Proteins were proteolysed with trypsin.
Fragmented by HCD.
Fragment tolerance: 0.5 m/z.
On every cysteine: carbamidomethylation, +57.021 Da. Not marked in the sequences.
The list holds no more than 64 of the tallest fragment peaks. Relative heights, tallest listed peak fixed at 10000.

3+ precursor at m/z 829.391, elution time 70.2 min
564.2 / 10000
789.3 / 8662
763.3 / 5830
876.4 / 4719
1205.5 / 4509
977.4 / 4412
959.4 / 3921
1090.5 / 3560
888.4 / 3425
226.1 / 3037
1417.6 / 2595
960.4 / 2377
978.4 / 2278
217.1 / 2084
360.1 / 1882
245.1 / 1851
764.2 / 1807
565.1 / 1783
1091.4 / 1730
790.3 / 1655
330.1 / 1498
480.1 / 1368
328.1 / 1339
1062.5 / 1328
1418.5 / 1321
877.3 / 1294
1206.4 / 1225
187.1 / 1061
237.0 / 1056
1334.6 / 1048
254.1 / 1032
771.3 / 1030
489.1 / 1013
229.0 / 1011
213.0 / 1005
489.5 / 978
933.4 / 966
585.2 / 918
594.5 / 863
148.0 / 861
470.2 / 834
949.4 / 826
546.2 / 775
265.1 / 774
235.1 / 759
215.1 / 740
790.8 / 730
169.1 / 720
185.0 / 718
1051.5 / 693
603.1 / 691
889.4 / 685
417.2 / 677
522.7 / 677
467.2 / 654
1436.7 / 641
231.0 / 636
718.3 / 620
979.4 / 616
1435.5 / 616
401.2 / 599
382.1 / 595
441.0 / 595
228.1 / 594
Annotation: y1 148.0, y4 467.2, y5 564.2, y7 789.3, y8 888.4, y9 1051.5, b2 254.1, b6 763.3, b6^2 382.1, b7 876.4, b8 977.4, b8^2 489.1, b9 1090.5, b10 1205.5, b10^2 603.1, b11 1334.6, b12 1435.5, b12^2 718.3, y7-H2O 771.3, b2-NH3 237.0, b8-H2O 959.4, b10-H2O^2 594.5, b12-H2O 1417.6, b13-H2O^2 790.8, a2 226.1, a8 949.4, a9 1062.5, y5 isotope 565.1, b6 isotope 764.2, y7 isotope 790.3, b7 isotope 877.3, y8 isotope 889.4, b8 isotope 978.4, b9 isotope 1091.4, b10 isotope 1206.4, b12-H2O isotope 1418.5, b12 isotope 1436.7
Best hit: RPCFSDLTLDETYVPKPFDGE (confidence 99%)
Mods: only the fixed ones
Molecular formula: C111H164N26O37S
Cleavages seen: 13 of 20
Precursor neutral mass: 2485.151 Da